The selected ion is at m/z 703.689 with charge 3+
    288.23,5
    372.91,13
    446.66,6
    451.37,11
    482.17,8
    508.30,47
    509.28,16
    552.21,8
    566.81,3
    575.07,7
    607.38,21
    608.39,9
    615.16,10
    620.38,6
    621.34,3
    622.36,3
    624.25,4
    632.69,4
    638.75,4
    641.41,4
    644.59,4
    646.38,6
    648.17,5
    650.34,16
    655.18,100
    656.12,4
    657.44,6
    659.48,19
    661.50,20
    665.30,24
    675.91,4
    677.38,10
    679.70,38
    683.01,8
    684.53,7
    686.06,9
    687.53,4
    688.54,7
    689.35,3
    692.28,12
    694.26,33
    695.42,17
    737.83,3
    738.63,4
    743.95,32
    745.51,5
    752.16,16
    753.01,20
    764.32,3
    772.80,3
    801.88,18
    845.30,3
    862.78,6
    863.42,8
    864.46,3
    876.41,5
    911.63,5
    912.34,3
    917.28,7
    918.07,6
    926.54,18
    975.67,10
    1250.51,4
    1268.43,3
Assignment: [TMTpro]-SVES[Phospho]SSGEAFHVGK[TMTpro] - 50% / [TMTpro]-SVESSS[Phospho]GEAFHVGK[TMTpro] - 25% / [TMTpro]-SVESS[Phospho]SGEAFHVGK[TMTpro] - 25%
Localization is not certain.
From protein: Alpha-2-HS-glycoprotein (AHSG, P12763)
Neutral mass: 2108.045 Da
Interpreted peaks for the first candidate:
372.91 → y4^2
451.37 → y1
482.17 → y6^2
508.30 → y2
509.28 → y2 13C
575.07 → y8^2
607.38 → y3
608.39 → y3 13C
620.38 → b3
621.34 → b3 13C
745.51 → y11^2
752.16 → b11^2 or b12-98^2
863.42 → b6-98
864.46 → b6-98 13C

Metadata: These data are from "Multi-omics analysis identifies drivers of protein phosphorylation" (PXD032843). The origin of the sample is Mus musculus. Sample details: strain: Collaborative Cross strains (mixed in multiplex); material: kidney; treatment: fasted 6 hours; extract: Fe-NTA phosphopeptide enrichment; multiplexed samples: male and female mice of 58 Collaborative Cross strains plus pooled reference. Digestion enzyme: trypsin. Fragment ions were generated by CID. MS2 resolution: low (0.5 m/z tolerance).